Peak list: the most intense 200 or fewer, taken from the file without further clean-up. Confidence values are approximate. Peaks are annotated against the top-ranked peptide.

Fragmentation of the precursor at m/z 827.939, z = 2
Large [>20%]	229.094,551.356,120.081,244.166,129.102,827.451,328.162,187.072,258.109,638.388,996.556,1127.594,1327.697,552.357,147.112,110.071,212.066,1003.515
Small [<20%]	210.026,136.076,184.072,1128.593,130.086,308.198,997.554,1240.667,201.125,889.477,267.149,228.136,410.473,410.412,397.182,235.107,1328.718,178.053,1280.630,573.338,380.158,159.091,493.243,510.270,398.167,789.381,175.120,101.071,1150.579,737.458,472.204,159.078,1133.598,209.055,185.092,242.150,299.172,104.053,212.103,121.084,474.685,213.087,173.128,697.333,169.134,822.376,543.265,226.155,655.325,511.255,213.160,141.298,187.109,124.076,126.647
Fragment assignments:
mz,ion
104.05,immonium M
129.10,y_1-H2O
130.09,y_1-NH3
147.11,y_1
173.13,int. SL-CO
185.09,int. SP
187.11,int. VS
201.13,int. SL
212.07,b_2-NH3
226.16,y_2-H2O
229.09,b_2
244.17,y_2
308.20,int. PPI
328.16,b_3
397.18,b_4-H2O
398.17,b_4-NH3
510.27,b_5-H2O
511.26,b_5-NH3
551.36,y_5
552.36,y_5 isotope
638.39,y_6
737.46,y_7
996.56,y_9
997.55,y_9 isotope
1127.59,y_10
1128.59,y_10 isotope
1240.67,y_11
1280.63,b_12-H2O
1327.70,y_12
ID: NNVSLMC[Carbamidomethyl]VVSPPIPK
Probability: 0.99
Calculated mass: 1653.8582 Da
Backbone bonds with an ion: 10 of 14
Protein match: RanBD1 domain-containing protein (DPMN_001463, A0A9D4RSV9)
Location: 349-363
Measured neutral mass: 1653.863 Da
Residues the ladder does not order: C7-V8, P11-I13

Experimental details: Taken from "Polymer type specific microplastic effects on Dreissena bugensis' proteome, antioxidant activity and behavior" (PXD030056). Sample origin: Dreissena rostriformis bugensis. Sample conditions: material: digestive gland. Digestion: trypsin. The measurements were made on Q Exactive HF-X.